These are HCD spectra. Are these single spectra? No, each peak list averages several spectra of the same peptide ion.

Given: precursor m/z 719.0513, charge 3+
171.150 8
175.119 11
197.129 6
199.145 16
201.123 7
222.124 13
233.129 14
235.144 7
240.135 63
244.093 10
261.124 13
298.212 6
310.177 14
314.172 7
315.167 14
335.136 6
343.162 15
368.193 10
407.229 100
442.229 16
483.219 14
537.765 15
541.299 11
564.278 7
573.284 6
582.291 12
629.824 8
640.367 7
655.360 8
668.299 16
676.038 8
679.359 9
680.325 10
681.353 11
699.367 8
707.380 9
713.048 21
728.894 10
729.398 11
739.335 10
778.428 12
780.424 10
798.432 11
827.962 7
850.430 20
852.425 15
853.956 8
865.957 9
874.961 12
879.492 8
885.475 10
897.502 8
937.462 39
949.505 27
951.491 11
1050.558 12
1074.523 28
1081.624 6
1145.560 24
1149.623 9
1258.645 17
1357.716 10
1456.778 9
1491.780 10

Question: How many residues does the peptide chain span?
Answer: 21 residues long.

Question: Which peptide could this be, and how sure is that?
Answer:
1. EKGADVVVVLAHSGLSADPYK - 99%

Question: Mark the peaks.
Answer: 171.15 int VV-CO, 199.15 int VV, 201.12 int LS, 233.13 int PY-CO, 240.14 b2-H2O, 244.09 int GAD, 261.12 int PY, 298.21 int VVV, 310.18 y2, 314.17 int DVV, 315.17 b3, 343.16 int GADV, 368.19 b4-H2O, 407.23 y3, 483.22 b5-H2O, 537.77 y10 2+, 564.28 y11-H2O 2+, 573.28 y11 2+, 582.29 b6-H2O, 629.82 y12 2+, 676.04 y20 3+, 679.36 y13 2+, 680.33 y6, 681.35 b7-H2O, 699.37 b7, 713.05 precursor-H2O 3+, 728.89 y14 2+, 729.40 y14 2+ 13C, 778.43 y15 2+, 780.42 b8-H2O, 798.43 b8, 827.96 y16 2+, 850.43 y8, 865.96 b18-H2O 2+, 874.96 b18 2+, 879.49 b9-H2O, 885.48 y17 2+, 897.50 b9, 937.46 y9, 949.51 y19 2+, 1074.52 y10, 1081.62 b11, 1145.56 y11, 1258.65 y12, 1357.72 y13, 1456.78 y14